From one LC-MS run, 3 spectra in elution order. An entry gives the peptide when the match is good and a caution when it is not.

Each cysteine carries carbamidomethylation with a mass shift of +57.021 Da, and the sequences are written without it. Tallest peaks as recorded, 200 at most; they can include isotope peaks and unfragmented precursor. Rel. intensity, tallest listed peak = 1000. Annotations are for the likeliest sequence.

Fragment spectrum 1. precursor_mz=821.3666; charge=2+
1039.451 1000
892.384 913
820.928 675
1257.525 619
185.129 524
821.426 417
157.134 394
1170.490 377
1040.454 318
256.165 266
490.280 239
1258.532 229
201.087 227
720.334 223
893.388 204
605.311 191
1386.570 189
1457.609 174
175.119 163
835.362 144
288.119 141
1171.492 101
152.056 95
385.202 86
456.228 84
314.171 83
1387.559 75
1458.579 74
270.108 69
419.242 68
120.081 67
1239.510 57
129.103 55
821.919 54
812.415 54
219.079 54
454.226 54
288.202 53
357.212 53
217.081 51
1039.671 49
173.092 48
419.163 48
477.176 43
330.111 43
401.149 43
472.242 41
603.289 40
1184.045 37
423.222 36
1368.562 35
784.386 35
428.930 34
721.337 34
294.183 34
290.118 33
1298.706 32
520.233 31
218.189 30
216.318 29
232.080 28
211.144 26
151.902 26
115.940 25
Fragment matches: F immonium = 120.081, a2 = 157.134, int(AE-CO) = 173.092, y1 = 175.119, b2 = 185.129, int(AE) = 201.087, int(ES) = 217.081, int(SM) = 219.079, b3 = 256.165, int(AES-H2O) = 270.108, int(AES) = 288.119, y2 = 288.202, int(LAE) = 314.171, int(AESM) = 419.163, y3 = 419.242, b5-H2O = 454.226, b5 = 472.242, y4 = 490.280, y9(2+) = 520.233, y5 = 605.311, y6 = 720.334, y6 M+1 = 721.337, y7 = 835.362, y8 = 892.384, y8 M+1 = 893.388, y9 = 1039.451, y9 M+1 = 1040.454, y10 = 1170.490, y10 M+1 = 1171.492, y11-H2O = 1239.510, y11 = 1257.525, y11 M+1 = 1258.532, y12-H2O = 1368.562, y12 = 1386.570, y13 = 1457.609
Match: ALAESMFGDDDAMIR, 0.99
Modified residues: none
Molecular formula: C68H108N18O25S2
Share of listed intensity explained: 76%

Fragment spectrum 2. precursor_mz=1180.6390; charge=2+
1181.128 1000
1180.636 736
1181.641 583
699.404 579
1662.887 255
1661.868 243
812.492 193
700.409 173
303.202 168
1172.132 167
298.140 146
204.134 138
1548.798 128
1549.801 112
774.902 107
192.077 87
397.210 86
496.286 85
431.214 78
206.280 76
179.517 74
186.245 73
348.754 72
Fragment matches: y2 = 204.134, int(PAE) = 298.140, y3 = 303.202, int(DIPA) = 397.210, y7 = 699.404, y7 M+1 = 700.409, b15(2+) = 774.902, y8 = 812.492, precursor-NH3(2+) = 1172.132, precursor(2+) = 1180.636, precursor(2+) M+1 = 1181.128, b15 = 1548.798, b15 M+1 = 1549.801, b16 = 1661.868
Match: ILATSGTANKLAEYDIPAEVVGK, 0.60

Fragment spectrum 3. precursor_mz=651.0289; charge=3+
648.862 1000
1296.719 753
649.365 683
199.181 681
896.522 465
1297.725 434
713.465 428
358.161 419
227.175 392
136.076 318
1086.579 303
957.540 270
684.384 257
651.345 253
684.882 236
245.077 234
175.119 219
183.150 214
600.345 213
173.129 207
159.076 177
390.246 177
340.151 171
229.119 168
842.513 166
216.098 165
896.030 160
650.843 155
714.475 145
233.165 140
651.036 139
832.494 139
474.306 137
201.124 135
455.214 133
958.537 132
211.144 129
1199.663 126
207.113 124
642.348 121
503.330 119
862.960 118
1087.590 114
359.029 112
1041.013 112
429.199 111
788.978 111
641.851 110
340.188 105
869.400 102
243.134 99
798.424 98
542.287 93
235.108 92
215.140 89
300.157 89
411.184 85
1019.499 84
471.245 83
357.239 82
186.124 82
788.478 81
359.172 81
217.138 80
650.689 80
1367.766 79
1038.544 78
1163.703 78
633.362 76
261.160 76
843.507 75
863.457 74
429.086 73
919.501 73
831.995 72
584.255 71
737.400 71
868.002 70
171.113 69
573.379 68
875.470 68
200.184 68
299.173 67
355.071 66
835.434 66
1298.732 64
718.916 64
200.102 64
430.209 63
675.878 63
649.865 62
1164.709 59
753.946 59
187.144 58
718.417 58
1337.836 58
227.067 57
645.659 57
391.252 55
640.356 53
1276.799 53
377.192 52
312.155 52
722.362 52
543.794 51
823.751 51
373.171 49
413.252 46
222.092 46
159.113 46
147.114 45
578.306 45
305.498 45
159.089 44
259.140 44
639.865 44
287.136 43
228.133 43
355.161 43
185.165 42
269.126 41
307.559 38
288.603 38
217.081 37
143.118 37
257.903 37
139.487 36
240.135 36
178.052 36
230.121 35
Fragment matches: int(IS-CO) = 173.129, y1 = 175.119, int(PL-CO) = 183.150, a2 = 199.181, a2 M+1 = 200.184, int(IS) = 201.124, int(PL) = 211.144, int(LE-CO) = 215.140, int(ED-CO) = 217.081, int(ED-H2O) = 227.067, b2 = 227.175, int(DL) = 229.119, int(DL) M+1 = 230.121, int(LE) = 243.134, int(ED) = 245.077, int(DLA) = 300.157, int(LED-H2O) = 340.151, int(PLE) = 340.188, y6(2+) = 357.239, int(LED) = 358.161, y3 = 390.246, y3 M+1 = 391.252, y7-NH3(2+) = 413.252, int(EDLA) = 429.199, int(PLED) = 455.214, b4 = 471.245, y4 = 503.330, y9(2+) = 543.794, int(PLEDE) = 584.255, y10(2+) = 600.345, y11-H2O(2+) = 639.865, y11-NH3(2+) = 640.356, y11(2+) = 648.862, y11(2+) M+1 = 649.365, y11(2+) M+2 = 649.865, y12(2+) = 684.384, y12(2+) M+1 = 684.882, y6 = 713.465, y6 M+1 = 714.475, y7 = 842.513, y15(2+) = 862.960, y15(2+) M+1 = 863.457, y16(2+) = 919.501, y8 = 957.540, y8 M+1 = 958.537, y9 = 1086.579, y9 M+1 = 1087.590, y10 = 1199.663, y11 = 1296.719, y11 M+1 = 1297.725, y11 M+2 = 1298.732, y12 = 1367.766
Match: ILEDLAPLEDEPIISKR, 0.99
Modified residues: none
Molecular formula: C87H147N21O29
Share of listed intensity explained: 61%

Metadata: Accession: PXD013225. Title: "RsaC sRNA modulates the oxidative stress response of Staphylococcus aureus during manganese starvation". Source species: Staphylococcus aureus. Cytoplasmic protein extracts from cells grown 6 h, trypsin digestion, label-free spectral count nanoLC-MS/MS (TripleTOF 5600 or Q Exactive), in triplicate. Sample conditions: material: cytoplasmic proteins; method: label-free nanoLC-MS/MS. Protease for the digest: trypsin.